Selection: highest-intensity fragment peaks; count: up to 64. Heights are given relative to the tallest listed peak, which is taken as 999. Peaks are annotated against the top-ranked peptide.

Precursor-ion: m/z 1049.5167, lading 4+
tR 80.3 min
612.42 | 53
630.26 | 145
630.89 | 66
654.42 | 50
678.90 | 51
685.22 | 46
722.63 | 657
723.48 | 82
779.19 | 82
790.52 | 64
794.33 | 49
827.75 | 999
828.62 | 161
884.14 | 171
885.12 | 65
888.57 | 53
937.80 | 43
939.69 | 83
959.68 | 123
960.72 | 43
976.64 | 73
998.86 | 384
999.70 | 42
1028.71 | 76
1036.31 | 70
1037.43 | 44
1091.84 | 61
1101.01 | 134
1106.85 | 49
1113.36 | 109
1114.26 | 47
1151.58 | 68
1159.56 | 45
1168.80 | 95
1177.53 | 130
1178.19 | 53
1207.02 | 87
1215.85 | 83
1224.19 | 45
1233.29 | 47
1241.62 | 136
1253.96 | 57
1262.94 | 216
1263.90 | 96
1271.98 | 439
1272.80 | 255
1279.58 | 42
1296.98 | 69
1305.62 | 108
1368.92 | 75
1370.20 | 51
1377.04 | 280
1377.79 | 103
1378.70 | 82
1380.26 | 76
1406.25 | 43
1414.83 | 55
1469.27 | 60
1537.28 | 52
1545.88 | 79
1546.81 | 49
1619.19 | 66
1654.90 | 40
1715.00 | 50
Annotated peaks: 612.42 = b6; 630.26 = y10++; 722.63 = y12++; 779.19 = y13++ or y20-H2O+++; 790.52 = y6; 827.75 = y21+++ or y14++; 884.14 = y15++; 888.57 = b8; 959.68 = b9; 960.72 = b9 13C; 998.86 = y17++; 1101.01 = b19++; 1113.36 = y19++; 1177.53 = y20++; 1271.98 = b22++; 1305.62 = y22++; 1377.04 = b24++; 1715.00 = b15
Peptide call: RASPEAYLAFFDAFQQQTQTQIPLPSPSVWHYEGER (99%)
PTMs: none
Chemical formula: C192H276N50O57
Precursor error: +3.4 ppm
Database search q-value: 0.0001
Protein's organism: Trypanosoma brucei

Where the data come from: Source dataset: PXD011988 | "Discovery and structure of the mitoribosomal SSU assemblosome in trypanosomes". organism=Trypanosoma brucei brucei TREU927. The sample: strain: TREU927; material: affinity-purified mitoribosomal small subunit assembly intermediate. Enzyme: trypsin. The data come from LTQ Orbitrap Elite. Fragment m/z values are accurate only to about 0.5.